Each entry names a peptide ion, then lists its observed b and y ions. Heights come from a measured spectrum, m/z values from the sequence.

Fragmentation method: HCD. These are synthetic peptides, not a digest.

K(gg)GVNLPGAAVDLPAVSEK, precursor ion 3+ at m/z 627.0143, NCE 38
147.11 120 y1
276.16 40 y2
300.17 30 b2
315.68 70 y6^2
362.21 30 b6^2
363.19 440 y3
390.72 90 b7^2
399.24 130 b3
426.24 60 b8^2
461.76 20 b9^2
462.26 210 y4
513.28 160 b4
533.29 120 y5
626.36 709 b5
630.35 999 y6
723.41 40 b6
743.43 270 y7
780.44 390 b7
851.47 200 b8
858.46 450 y8
922.51 210 b9
957.53 160 y9
1028.56 80 y10
1099.60 20 y11
1136.61 30 b11
1156.62 50 y12
1253.67 10 y13

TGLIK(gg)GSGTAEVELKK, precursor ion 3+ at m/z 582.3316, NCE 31
147.11 559 y1
159.08 400 b2
272.16 769 b3
275.21 200 y2
385.24 160 b4
388.29 210 y3
408.74 210 y7^2
517.33 220 y4
531.30 90 y10^2
559.81 410 y11^2
616.40 380 y5
627.38 110 b5
680.88 999 y12^2
737.42 839 y13^2
745.45 360 y6
771.44 100 b7
793.96 180 y14^2
816.48 490 y7
822.47 170 y15^2
917.53 100 y8
1061.58 80 y10
1118.61 260 y11

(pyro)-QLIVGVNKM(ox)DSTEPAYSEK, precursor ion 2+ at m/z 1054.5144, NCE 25
147.11 100 y1
276.16 80 y2
338.21 170 b3
363.19 400 y3
437.28 200 b4
494.30 430 b5
526.25 180 y4
593.37 160 b6
597.29 40 y5
694.34 999 y6
701.31 40 y12^2
707.85 10 b13^2
756.37 10 b14^2
758.34 200 y13^2
791.89 10 b15^2
807.87 70 y14^2
823.38 100 y7
835.50 10 b8
836.38 440 y15^2
873.42 10 b16^2
885.91 340 y16^2
924.43 50 y8
942.46 90 y17^2
982.54 40 b9
1011.46 260 y9
1097.57 190 b10
1126.49 100 y10
1184.60 20 b11
1273.53 110 y11
1285.65 20 b12
1401.62 70 y12
1414.69 230 b13
1515.66 170 y13
1582.78 40 b15
1614.73 10 y14
1671.75 60 y15
1745.84 50 b16
1832.87 10 b17
1961.92 20 b18

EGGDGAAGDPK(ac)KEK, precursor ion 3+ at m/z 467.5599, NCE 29
147.11 50 y1
187.07 10 b2
244.09 110 b3
276.16 40 y2
336.21 549 y5^2
393.72 60 y6^2
404.25 50 y3
422.23 330 y7^2
457.75 999 y8^2
487.18 10 b6
493.27 250 y9^2
521.78 729 y10^2
574.36 30 y4
579.29 160 y11^2
607.80 140 y12^2
636.31 100 y13^2
671.41 440 y5
786.44 50 y6
843.46 170 y7
914.49 110 y8

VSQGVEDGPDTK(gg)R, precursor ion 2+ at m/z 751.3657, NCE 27
175.12 80 y1
187.11 30 b2
315.17 40 b3
372.19 260 b4
417.26 50 y2
471.26 170 b5
516.24 20 y8^2
518.30 120 y3
594.29 100 y10^2
600.30 90 b6
658.32 310 y11^2
701.83 370 y12^2
715.33 120 b7
730.38 230 y5
772.35 40 b8
787.41 659 y6
902.43 500 y7
984.43 30 b10
1031.48 999 y8
1130.54 180 y9
1187.57 549 y10
1315.62 40 y11